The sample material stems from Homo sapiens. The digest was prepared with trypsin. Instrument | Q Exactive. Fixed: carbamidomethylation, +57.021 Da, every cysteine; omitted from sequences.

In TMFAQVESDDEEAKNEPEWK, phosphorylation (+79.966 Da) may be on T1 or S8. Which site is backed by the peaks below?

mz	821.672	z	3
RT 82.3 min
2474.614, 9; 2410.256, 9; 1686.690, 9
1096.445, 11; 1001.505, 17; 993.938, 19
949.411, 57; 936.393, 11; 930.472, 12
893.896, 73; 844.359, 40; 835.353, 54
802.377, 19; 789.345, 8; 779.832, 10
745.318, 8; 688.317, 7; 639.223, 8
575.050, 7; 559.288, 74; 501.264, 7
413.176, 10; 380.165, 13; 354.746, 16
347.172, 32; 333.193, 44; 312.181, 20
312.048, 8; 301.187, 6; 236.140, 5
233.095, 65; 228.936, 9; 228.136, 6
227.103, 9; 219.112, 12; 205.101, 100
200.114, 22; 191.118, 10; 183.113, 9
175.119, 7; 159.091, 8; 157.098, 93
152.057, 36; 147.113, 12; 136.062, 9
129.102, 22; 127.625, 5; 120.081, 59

The modified residue is S8: TMFAQVES[Phospho]DDEEAKNEPEWK. Looking at b2 at 233.095 and b3 at 380.165, the match is with S8, not with T1.

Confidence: secure
Fragment ions:
- 120.081: F immonium
- 129.102: y1-18
- 147.113: y1
- 159.091: W immonium
- 191.118: internal-FA-28
- 205.101: a2
- 219.112: internal-FA
- 227.103: internal-EP
- 228.136: internal-QV
- 233.095: b2
- 333.193: y2
- 347.172: internal-FAQ
- 380.165: b3
- 501.264: y8^2
- 559.288: y4
- 745.318: y12^2
- 779.832: y13-98^2
- 802.377: y6
- 844.359: y14-98^2
- 893.896: y15-98^2
- 930.472: y7
- 1001.505: y8